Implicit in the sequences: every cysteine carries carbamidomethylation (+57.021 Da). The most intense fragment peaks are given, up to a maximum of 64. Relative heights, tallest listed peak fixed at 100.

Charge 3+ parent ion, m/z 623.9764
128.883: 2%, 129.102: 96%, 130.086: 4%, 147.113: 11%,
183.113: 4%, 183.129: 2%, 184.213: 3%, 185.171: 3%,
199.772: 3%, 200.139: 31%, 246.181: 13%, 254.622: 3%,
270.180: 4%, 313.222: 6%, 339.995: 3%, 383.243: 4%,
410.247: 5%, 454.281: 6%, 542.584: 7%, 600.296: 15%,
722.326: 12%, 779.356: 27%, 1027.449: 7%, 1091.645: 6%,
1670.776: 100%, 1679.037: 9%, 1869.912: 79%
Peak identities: [(147.113, "y1"), (246.181, "y2"), (383.243, "y3"), (454.281, "y4"), (722.326, "y12^2"), (779.356, "y13^2"), (1670.776, "y14"), (600.296, "y15^3"), (200.139, "b2"), (313.222, "b3"), (129.102, "y1-H2O"), (130.086, "y1-NH3"), (183.113, "b2-NH3"), (410.247, "b4-NH3"), (1027.449, "b9-NH3"), (1869.912, "prec")]
Plausible peptides:
1) AKINDCNVEKDEAHVK	very likely, 90%
Mods: only the fixed ones
Elemental formula: C77H128N24O28S
Precursor error: +1.2 ppm
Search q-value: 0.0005
Residues the ladder does not order: D5-E12

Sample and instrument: Organism(s): Plasmodium falciparum 3D7. Conditions of this sample: strain: 3D7; material: schizont-stage parasites (saponin-lysed infected erythrocytes); treatment: vehicle (DMSO); time: 11 hours labelling, 34 to 45 hours post-invasion; medium: RPMI 1640 with Albumax II; extract: YnMyr-labelled proteins, neutravidin enriched. Peptides were produced with trypsin as the protease. Instrument for these spectra: Q Exactive.